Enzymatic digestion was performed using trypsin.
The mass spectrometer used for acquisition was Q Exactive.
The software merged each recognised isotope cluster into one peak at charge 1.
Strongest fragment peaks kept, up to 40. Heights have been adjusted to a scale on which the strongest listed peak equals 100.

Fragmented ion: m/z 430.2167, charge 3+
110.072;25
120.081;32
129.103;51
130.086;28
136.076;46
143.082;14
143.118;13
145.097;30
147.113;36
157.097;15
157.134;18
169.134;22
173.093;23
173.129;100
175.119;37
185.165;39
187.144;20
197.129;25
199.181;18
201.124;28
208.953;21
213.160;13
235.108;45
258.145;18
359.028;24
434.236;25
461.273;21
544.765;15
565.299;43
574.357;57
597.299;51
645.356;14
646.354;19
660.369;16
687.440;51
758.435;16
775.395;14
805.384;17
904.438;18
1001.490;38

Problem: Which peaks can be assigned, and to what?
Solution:
y1	147.113
y5	660.369
y6	775.395
y7	904.438
y8	1001.490
y9(2+)	544.765
b2	201.124
y1-H2O	129.103
y1-NH3	130.086
y2-H2O	258.145
a2	173.129

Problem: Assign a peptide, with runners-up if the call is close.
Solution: SLSPEDIRDEK
Reliability: 0.99
Lower-ranked matches: none found